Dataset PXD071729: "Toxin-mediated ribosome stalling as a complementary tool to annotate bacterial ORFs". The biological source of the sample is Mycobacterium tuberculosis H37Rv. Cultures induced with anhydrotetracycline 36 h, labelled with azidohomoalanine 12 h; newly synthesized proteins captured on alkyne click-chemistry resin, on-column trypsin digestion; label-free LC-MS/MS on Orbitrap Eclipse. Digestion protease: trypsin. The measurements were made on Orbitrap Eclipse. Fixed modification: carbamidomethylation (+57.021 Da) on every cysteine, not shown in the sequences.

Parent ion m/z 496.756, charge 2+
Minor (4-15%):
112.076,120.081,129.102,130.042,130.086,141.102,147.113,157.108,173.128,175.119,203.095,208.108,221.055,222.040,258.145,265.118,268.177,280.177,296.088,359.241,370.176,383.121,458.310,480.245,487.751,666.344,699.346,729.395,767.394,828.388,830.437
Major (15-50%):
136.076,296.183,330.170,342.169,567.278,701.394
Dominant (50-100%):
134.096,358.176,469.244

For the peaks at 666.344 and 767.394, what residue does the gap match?
The spacing of 101.050 matches threonine (T), whose residue mass is 101.048.

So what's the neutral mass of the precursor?
991.497 Da, calculated as (m/z − 1.00728) × 2.

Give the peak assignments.
mz,ion
567.278,y5
487.751,prec-H2O++
767.394,y7
129.102,y1-H2O
120.081,imm(F)
480.245,y4
147.113,y1
699.346,b7-H2O
666.344,y6
828.388,b8-H2O
258.145,y2-H2O
130.086,y1-NH3
208.108,b2-H2O

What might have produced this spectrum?
1. QPTVSGFEK - 99%

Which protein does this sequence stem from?
Antitoxin HigA1 (higA1, P9WJA7), residues 64 to 72.